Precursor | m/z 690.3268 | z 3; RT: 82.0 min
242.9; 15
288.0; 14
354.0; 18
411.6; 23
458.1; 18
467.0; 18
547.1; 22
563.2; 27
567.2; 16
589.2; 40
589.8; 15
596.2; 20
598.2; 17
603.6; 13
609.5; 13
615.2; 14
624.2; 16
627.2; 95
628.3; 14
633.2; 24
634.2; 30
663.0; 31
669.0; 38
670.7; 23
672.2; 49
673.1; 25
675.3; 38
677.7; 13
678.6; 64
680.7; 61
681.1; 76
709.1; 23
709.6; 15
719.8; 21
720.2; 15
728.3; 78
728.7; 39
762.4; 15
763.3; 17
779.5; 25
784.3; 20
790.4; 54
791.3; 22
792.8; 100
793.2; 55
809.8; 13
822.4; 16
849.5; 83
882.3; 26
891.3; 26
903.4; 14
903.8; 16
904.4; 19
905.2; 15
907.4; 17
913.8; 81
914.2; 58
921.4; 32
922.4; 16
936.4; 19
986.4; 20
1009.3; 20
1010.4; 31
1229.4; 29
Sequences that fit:
1. EIELEDKFENM[+15.9949]GAQMLR 75%
2. EIELEDKFENMGAQM[+15.9949]LR 25%
The site of the modification is ambiguous.
Precursor neutral mass: 2067.959 Da
Ions assigned under the best match:
y2: 288.0
y4: 547.1
b9 2+: 567.2
b5-H2O: 596.2
b10 2+: 624.2
y11 2+: 670.7
y6: 675.3
y12 2+: 728.3
y13 2+: 792.8
y7: 822.4
y14 2+: 849.5
b15 2+: 891.3
y15 2+: 913.8
y8: 936.4

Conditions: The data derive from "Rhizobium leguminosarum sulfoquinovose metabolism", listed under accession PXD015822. Origin (species): Rhizobium cf. leguminosarum. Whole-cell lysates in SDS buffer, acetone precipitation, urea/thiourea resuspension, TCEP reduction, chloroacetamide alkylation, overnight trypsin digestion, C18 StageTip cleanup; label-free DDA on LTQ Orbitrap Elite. Sample details: material: whole cell lysate; treatment: sulfoquinovose. Proteins were digested with trypsin. Instrument: LTQ Orbitrap Elite, CID. Fragment masses are of low resolution, good to about 0.5 m/z.